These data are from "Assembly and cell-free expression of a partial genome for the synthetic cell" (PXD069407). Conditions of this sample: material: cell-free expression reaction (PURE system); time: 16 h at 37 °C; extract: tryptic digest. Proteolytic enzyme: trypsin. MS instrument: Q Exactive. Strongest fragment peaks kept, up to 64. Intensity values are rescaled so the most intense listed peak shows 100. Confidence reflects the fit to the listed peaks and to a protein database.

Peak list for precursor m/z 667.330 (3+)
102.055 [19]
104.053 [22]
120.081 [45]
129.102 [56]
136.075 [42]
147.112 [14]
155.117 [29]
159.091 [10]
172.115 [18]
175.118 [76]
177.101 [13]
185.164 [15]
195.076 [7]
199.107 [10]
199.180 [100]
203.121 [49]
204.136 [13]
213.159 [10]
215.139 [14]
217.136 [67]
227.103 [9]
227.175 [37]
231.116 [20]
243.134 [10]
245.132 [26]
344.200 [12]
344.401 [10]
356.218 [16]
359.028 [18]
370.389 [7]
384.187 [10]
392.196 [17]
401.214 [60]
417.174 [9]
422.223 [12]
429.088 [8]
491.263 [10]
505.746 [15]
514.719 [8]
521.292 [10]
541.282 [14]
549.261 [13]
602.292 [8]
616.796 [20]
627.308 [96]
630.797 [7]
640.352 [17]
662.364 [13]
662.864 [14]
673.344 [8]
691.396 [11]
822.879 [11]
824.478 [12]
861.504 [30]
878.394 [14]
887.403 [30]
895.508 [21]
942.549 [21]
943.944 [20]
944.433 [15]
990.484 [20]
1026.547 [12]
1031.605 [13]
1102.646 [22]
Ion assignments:
- 175.118: y1 +R
- 401.214: y3 +PE
- 627.308: y5 +PE
- 990.484: y8 +SYI
- 822.879: y14(2+)
- 887.403: y15(2+) +E
- 943.944: y16(2+) +L
- 227.175: b2 +IL
- 356.218: b3 +E
- 384.187: y3-NH3
- 878.394: y15-H2O(2+)
- 199.180: a2
- 199.107: internal-PE-CO
- 215.139: internal-LE-CO
- 227.103: internal-PE
- 243.134: internal-LE
- 102.055: Imm-E
- 120.081: Imm-F
- 136.075: Imm-Y
ID: ILELAGFLDSYIPEPER + a calcium ion in place of two protons (+37.947 Da) (site open)
Match probability: 0.40
Measured neutral mass: 1998.968 Da